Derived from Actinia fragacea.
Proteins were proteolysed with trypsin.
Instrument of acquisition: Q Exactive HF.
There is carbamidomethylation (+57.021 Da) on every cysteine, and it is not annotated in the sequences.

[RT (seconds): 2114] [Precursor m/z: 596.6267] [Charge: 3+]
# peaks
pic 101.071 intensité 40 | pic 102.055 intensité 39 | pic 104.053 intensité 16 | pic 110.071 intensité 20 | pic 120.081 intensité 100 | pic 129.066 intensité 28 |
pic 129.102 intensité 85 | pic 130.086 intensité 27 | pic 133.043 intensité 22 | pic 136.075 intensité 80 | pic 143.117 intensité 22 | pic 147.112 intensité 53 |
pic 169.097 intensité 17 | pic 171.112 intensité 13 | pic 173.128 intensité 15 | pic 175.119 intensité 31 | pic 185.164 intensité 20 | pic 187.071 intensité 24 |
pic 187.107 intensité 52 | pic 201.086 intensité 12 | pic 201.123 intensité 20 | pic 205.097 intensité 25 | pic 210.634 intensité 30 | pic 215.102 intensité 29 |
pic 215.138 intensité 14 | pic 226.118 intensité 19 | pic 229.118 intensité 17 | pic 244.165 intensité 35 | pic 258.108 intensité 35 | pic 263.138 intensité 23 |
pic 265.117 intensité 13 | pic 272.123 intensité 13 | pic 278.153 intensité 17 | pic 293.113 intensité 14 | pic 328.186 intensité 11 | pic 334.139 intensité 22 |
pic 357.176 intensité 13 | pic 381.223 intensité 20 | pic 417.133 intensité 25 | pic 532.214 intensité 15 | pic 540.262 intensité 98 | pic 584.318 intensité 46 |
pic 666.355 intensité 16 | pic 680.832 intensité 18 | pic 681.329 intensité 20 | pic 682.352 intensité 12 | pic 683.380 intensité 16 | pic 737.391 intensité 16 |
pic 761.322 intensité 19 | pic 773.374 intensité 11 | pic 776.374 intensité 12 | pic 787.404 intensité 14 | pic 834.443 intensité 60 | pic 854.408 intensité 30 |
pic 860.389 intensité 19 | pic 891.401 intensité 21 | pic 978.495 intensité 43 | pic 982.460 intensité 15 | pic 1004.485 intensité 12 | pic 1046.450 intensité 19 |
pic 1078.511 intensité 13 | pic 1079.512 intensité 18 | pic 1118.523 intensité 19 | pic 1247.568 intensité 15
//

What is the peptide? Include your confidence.
AGEAVLENLDDEQEKK
Confidence in the match: firm

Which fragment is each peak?
| m/z | ion |
|---|---|
| 101.071 | a2 |
| 102.055 | Imm-E |
| 129.066 | b2 |
| 129.102 | y1-H2O |
| 130.086 | y1-NH3 |
| 147.112 | y1 |
| 258.108 | b3 |
| 680.832 | y11^2+ |
| 681.329 | y11^2+ isotope |
| 776.374 | y6 |
| 891.401 | y7 |
| 1004.485 | y8 |
| 1118.523 | y9 |
| 1247.568 | y10 |

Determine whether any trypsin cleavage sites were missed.
The count is 1, after K15.

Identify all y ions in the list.
y1, y6, y7, y8, y9, y10 and y11.

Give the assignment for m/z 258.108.
Assignment for m/z 258.108: b3, i.e. the first 3 residues (AGE), charge 1+.